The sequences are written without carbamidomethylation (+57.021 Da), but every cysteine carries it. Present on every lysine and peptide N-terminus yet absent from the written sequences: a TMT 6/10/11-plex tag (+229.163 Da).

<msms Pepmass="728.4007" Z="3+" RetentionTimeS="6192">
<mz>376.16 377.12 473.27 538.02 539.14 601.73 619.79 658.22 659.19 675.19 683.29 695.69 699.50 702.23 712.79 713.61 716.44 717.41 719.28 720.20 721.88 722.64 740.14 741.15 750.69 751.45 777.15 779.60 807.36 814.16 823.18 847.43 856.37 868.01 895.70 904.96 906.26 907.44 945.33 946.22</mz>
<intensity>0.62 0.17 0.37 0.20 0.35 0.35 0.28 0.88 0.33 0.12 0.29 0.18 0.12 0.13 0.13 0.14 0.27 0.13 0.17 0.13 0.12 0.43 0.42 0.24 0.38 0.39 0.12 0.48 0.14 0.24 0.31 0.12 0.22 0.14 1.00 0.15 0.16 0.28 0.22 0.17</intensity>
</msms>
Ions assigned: 376.16 y1, 539.14 y2, 683.29 y4, 740.14 y5, 619.79 y9(2+), 719.28 b4, 945.33 b6, 538.02 b7(2+), 601.73 b8(2+), 658.22 b9(2+), 750.69 b11(2+), 779.60 b12(2+), 823.18 b13(2+), 377.12 y1 iso1, 741.15 y5 iso1
Proposed sequence: MAWTLIEQLQGGSYK
P(correct): 99%
Calculated mass: 2182.1862 Da
Mass error: -2.7 ppm
Bond coverage: 10 of 14
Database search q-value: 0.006
From protein: Gamma-aminobutyric acid type B receptor subunit 1 (Gabbr1, Q9WV18)
Taxon: Mus musculus

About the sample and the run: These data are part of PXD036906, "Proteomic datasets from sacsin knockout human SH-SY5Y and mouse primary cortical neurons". The material is from Mus musculus. Proteins were digested with trypsin. These are CID spectra. Fragment tolerance: 0.5 m/z.